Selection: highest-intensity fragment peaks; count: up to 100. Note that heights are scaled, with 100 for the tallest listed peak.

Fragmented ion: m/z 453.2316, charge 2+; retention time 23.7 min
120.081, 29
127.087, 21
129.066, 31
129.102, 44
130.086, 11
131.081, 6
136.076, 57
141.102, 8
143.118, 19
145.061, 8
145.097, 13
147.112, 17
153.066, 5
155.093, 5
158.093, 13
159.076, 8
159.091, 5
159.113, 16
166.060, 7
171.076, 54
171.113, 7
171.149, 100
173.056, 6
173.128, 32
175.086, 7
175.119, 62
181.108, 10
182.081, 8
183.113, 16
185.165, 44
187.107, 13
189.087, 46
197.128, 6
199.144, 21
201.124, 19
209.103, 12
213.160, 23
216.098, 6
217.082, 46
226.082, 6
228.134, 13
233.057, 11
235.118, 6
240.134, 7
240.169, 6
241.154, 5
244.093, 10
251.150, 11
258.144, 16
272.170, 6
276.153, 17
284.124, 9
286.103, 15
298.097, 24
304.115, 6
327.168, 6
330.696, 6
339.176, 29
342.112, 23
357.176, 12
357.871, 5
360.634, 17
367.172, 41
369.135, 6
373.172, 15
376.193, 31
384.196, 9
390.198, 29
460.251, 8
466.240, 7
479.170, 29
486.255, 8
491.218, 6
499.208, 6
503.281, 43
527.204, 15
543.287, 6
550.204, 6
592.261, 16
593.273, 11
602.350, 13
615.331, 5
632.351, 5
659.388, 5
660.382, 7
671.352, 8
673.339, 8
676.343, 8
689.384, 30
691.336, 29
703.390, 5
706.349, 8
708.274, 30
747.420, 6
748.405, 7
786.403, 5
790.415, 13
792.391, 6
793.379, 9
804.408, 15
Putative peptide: TDSVLNEK
Certainty: high, 99%
Error: -1.7 ppm | Cleavages seen: 7 of 7 | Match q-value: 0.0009 | Protein match: Uncharacterized protein (PTSG_08603, F2UK56) | Organism: Salpingoeca rosetta | Order not fixed by the main ion series: none
Labelled peaks: 129.10 y1-H2O; 130.09 y1-NH3; 147.11 y1; 189.09 a2; 217.08 b2; 258.14 y2-H2O; 276.15 y2; 286.10 b3-H2O; 304.12 b3; 357.18 int LNE; 373.17 y3-NH3; 390.20 y3; 486.26 y4-NH3; 503.28 y4; 602.35 y5; 689.38 y6; 786.40 y7-H2O; 804.41 y7

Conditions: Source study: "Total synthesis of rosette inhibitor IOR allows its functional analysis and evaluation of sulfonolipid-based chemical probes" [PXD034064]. Protease: trypsin.